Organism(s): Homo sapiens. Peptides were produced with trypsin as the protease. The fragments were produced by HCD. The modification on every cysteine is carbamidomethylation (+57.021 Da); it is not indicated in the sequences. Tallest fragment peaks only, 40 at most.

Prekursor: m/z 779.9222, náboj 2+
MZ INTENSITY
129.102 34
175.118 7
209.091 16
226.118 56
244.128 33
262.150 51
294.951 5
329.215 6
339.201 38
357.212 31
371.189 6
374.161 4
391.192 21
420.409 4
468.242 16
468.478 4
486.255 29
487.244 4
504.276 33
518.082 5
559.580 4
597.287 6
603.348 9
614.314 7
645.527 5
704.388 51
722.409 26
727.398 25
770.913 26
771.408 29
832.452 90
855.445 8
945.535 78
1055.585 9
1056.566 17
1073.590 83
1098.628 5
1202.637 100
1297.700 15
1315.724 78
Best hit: DKLEQLQTVLESR (confidence 0.99)
Formula: C66H115N19O24
Mass error: -4.1 ppm
Cleavages seen: 12 of 12
Source protein: Minichromosome maintenance domain-containing protein 2 (MCMDC2, Q4G0Z9)
Residues: 419-431
Species: Homo sapiens
Annotation: 1202.637 = y(10), 832.452 = y(7), 1073.590 = y(9), 945.535 = y(8), 1315.724 = y(11), 226.118 = b(2)-H2O, 704.388 = y(6), 262.150 = y(2), 339.201 = b(3)-H2O, 504.276 = y(4), 244.128 = b(2), 357.212 = b(3), 771.408 = precursor-NH3^2+, 486.255 = b(4), 722.409 = y(12)^2+, 770.913 = precursor-H2O^2+, 727.398 = b(6), 391.192 = y(3), 1056.566 = y(9)-NH3, 468.242 = b(4)-H2O, 1297.700 = b(11), 1055.585 = b(9), 603.348 = y(5), 855.445 = b(7), 614.314 = b(5), 175.118 = y(1), 329.215 = a(3), 371.189 = internal LEQ, 597.287 = b(5)-NH3, 374.161 = y(3)-NH3, 487.244 = y(4)-NH3